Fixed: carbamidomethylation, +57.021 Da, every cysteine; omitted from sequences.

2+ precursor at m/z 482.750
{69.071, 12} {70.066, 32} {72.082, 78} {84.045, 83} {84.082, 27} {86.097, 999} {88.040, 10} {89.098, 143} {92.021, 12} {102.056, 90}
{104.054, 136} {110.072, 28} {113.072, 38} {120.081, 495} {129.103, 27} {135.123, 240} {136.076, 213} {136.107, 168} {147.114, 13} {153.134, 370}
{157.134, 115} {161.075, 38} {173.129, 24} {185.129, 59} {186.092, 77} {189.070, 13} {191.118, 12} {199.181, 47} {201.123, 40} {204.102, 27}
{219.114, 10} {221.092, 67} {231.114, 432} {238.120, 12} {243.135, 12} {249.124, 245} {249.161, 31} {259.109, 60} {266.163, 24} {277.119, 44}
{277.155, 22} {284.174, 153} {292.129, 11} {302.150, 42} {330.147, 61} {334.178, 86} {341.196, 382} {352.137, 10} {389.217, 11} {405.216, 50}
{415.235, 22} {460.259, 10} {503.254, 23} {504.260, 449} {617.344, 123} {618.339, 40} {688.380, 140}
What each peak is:
- 153.134: y(1)
- 284.174: y(2)
- 341.196: y(3)
- 504.260: y(4)
- 617.344: y(5)
- 688.380: y(6)
- 277.119: b(2)
- 135.123: y(1)-H2O
- 136.107: y(1)-NH3
- 266.163: y(2)-H2O
- 259.109: b(2)-H2O
- 330.147: b(3)-H2O
- 102.056: a(1)
- 249.124: a(2)
- 157.134: int(AL-CO)
- 161.075: int(GM-CO)
- 185.129: int(AL)
- 189.070: int(GM)
- 191.118: int(FA-CO)
- 219.114: int(FA)
- 221.092: int(YG)
- 249.161: int(LY-CO)
- 277.155: int(LY)
- 334.178: int(LYG)
- 405.216: int(ALYG)
- 84.045: imm E-H2O
- 86.097: imm L/I
- 104.054: imm M
- 120.081: imm F
- 136.076: imm Y
Matches: {"EFALYGMK[+6.0201]": "firm, 99%"}
Modified residues: a heavy SILAC label on K8 | Chemical formula: C39[13C]6H67N9O12S | Monoisotopic mass: 963.4831 Da | Explained intensity: 80% | Cleavages seen: 6 of 7 | Source protein: Neutral ceramidase (Asah2, Q9JHE3) | Protein positions: 532-539 | Taxon: Mus musculus | Precursor neutral mass: 963.485 Da | Order taken from the database: E1-F2

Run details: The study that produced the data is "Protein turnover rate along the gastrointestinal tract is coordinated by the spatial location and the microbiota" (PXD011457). Source organism: Mus musculus. Peptides were generated by digestion with trypsin. The method of fragmentation was HCD.